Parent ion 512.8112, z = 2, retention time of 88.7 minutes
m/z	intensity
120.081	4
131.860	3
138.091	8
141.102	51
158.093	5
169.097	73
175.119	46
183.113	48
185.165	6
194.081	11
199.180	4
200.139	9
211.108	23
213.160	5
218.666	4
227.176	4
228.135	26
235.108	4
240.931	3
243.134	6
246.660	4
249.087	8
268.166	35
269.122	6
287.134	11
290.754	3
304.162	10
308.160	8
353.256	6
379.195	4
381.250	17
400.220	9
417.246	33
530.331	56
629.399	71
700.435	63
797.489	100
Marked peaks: internal PA-CO (141.10) | y1-NH3 (158.09) | internal PA (169.10) | y1 (175.12) | internal VL-CO (185.17) | internal LL-CO (199.18) | a2 (200.14) | b2-NH3 (211.11) | internal VL (213.16) | internal LL (227.18) | b2 (228.14) | internal LE (243.13) | internal PAV (268.17) | y2-NH3 (287.13) | y2 (304.16) | b3-NH3 (308.16) | b4-NH3 (379.20) | internal PAVL (381.25) | y3-NH3 (400.22) | y3 (417.25) | y4 (530.33) | y5 (629.40) | y6 (700.44) | y7 (797.49)
Rank 1: LNPAVLLER
Confidence: 99%
Elemental formula: C46H81N13O13
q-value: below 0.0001
Protein's organism: Proteus mirabilis
Stretches of unproven order: L1-N2

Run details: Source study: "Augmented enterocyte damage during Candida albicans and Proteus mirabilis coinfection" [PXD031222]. Organisms in this study: Candida albicans and Proteus mirabilis HI4320. Recorded for this sample: strain: HI4320; medium: KBM cell culture medium; treatment: none (unconditioned medium); time: 5 h. For digestion, trypsin was used. The spectra were recorded on Q Exactive HF.